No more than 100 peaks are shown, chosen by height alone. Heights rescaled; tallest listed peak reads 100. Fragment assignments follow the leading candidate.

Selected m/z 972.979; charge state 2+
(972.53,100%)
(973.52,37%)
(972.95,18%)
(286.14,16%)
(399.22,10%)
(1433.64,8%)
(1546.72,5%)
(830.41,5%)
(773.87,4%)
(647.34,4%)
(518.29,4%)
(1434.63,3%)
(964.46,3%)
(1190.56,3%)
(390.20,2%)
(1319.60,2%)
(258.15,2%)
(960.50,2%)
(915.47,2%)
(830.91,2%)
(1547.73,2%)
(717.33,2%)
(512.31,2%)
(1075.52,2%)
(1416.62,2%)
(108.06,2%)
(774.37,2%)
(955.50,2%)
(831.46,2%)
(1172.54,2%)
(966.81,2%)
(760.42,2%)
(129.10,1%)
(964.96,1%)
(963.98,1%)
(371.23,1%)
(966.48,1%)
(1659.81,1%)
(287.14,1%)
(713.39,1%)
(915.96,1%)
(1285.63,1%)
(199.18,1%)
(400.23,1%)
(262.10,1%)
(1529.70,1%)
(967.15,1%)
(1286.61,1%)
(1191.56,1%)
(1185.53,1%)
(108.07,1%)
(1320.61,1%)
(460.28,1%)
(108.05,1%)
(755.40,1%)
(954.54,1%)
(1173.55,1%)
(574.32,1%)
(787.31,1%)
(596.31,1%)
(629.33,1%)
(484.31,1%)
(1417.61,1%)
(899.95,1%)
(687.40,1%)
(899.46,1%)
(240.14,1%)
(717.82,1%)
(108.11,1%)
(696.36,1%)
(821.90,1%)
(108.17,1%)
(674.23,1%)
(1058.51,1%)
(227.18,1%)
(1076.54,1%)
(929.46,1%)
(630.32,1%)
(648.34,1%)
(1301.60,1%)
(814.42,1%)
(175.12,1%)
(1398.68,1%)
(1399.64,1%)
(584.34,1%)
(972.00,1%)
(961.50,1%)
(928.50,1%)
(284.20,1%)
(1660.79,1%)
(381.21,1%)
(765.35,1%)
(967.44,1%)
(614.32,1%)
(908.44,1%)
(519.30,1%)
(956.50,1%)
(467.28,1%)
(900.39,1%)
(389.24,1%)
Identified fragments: 262.10 [y2], 390.20 [y3], 518.29 [y4], 647.34 [y5], 760.42 [y6], 831.46 [y7], 960.50 [y8], 1075.52 [y9], 1190.56 [y10], 1319.60 [y11], 1433.64 [y12], 717.33 [y12++], 1546.72 [y13], 773.87 [y13++], 1659.81 [y14], 830.41 [y14++], 915.47 [y16++], 286.14 [b3], 399.22 [b4], 512.31 [b5], 755.40 [b7], 1185.53 [b11], 899.46 [b16++], 629.33 [y5-H2O], 630.32 [y5-NH3], 814.42 [y7-NH3], 1058.51 [y9-NH3], 1172.54 [y10-H2O], 1416.62 [y12-NH3], 1529.70 [y13-NH3], 765.35 [y13-NH3++], 821.90 [y14-NH3++], 381.21 [b4-H2O], 967.44 [b9-H2O], 258.15 [a3], 371.23 [a4], 484.31 [a5], 963.98 [precursor-H2O++], 964.46 [precursor-NH3++], 199.18 [internal-II-CO], 227.18 [internal-II], 284.20 [internal-GII], 287.14 [b3 isotope], 519.30 [y4 isotope], 648.34 [y5 isotope], 717.82 [y12++ isotope], 774.37 [y13++ isotope], 830.91 [y14++ isotope], 915.96 [y16++ isotope], 961.50 [y8 isotope], 964.96 [precursor-NH3++ isotope], 1076.54 [y9 isotope], 1173.55 [y10-H2O isotope], 1191.56 [y10 isotope], 1320.61 [y11 isotope], 1547.73 [y13 isotope]
Best match: DGIIINEDDEAIEKKNE
Est. probability: 0.99
Molecular formula: C81H133N21O34 | Monoisotopic mass: 1943.9324 Da | Explained intensity: 38% | Cleavages seen: 15 of 16 | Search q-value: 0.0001 | Protein: UPF0201 protein MMP1071 (MMP1071, Q6LYC0) | Residues: 123-139 | Taxon: Methanococcus maripaludis | Precursor neutral mass: 1943.943 Da | Residues whose order the peaks leave open: G2-I3

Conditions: The study's record names Nitratidesulfovibrio vulgaris str. Hildenborough and Methanococcus maripaludis S2. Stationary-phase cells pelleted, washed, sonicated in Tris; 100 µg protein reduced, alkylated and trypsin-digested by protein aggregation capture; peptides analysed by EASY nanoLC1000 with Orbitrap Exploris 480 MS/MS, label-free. Protease used: trypsin. Measured on Orbitrap Exploris 480 (HCD).